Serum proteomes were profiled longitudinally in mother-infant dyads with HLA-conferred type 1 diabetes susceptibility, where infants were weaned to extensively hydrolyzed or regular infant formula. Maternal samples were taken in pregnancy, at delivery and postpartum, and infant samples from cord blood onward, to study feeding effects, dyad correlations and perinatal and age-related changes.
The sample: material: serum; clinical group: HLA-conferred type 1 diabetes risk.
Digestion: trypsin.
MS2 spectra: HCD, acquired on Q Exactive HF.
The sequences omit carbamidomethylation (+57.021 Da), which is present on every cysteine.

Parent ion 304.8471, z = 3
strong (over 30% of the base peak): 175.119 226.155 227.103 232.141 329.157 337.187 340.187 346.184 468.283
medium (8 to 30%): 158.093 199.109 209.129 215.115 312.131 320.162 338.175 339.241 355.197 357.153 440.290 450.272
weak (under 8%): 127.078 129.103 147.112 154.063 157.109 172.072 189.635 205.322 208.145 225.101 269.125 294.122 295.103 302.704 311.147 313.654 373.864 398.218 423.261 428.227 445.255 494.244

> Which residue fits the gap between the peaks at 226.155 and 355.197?
The spacing of 129.042 matches glutamate (E), whose residue mass is 129.043.

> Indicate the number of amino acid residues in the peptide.
It contains 8 residues.

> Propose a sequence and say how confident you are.
KPELVNGR (high, 99%)

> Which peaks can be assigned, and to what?
y1 = 175.119, y2 = 232.141, y3 = 346.184, y4 = 445.255, b2 = 226.155, b3 = 355.197, b4 = 468.283, y1-18 = 157.109, y1-17 = 158.093, y2-17 = 215.115, y3-17 = 329.157, y4-17 = 428.227, b2-18 = 208.145, b2-17 = 209.129, b3-18 = 337.187, b3-17 = 338.175, b4-18 = 450.272, a4 = 440.290, internal NG = 172.072, internal PE-28 = 199.109, internal PE = 227.103, internal PEL = 340.187

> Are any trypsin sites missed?
No.

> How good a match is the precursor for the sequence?
The mass error is +0.7 ppm, as the calculated m/z is 304.8469.

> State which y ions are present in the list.
y1, y2, y3 and y4.

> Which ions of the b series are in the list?
b2, b3 and b4.